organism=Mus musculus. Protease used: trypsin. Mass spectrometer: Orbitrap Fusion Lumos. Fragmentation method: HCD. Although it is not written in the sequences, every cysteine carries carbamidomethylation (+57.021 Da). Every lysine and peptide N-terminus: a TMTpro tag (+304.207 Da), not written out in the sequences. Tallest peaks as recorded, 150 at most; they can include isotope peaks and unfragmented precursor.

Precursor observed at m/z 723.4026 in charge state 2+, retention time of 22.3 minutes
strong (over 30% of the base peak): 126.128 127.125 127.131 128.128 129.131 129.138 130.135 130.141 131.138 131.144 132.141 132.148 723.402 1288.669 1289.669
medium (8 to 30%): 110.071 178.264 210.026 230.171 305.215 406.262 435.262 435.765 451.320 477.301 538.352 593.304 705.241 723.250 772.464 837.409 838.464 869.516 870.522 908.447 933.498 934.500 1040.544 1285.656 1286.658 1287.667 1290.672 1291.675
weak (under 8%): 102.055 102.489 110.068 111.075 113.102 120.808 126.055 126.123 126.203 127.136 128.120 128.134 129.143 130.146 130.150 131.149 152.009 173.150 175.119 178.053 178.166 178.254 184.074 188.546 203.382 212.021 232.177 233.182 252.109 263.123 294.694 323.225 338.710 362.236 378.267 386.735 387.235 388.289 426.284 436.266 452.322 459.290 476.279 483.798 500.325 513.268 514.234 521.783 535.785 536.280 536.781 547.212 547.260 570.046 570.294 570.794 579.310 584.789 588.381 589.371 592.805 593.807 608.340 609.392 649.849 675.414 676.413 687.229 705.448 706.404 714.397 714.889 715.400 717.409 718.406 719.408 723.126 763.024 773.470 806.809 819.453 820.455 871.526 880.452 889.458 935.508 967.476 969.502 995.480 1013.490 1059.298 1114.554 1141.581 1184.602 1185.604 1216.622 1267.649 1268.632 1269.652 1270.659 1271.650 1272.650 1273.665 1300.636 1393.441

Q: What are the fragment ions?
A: 126.123 (tag reporter), 126.128 (tag reporter), 127.125 (tag reporter), 127.131 (tag reporter), 127.136 (tag reporter), 128.128 (tag reporter), 128.134 (tag reporter), 129.131 (tag reporter), 129.138 (tag reporter), 129.143 (tag reporter), 130.135 (tag reporter), 130.141 (tag reporter), 130.146 (tag reporter), 131.138 (tag reporter), 131.144 (tag reporter), 131.149 (tag reporter), 132.141 (tag reporter), 132.148 (tag reporter), 305.215 (cleaved tag), 378.267 (a1), 406.262 (b1), 451.320 (y1), 452.322 (y1 isotope), 459.290 (b2-H2O), 477.301 (b2), 538.352 (y2), 608.340 (b3), 609.392 (y3), 706.404 (y4-NH3), 714.397 (parent-H2O²⁺), 714.889 (parent-NH3²⁺), 723.402 (parent²⁺), 820.455 (y5-H2O), 837.409 (b5), 838.464 (y5), 880.452 (a6), 908.447 (b6), 969.502 (y6), 995.480 (b7), 1040.544 (y7)

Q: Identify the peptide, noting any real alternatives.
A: TAMDNASK (prob. 99%)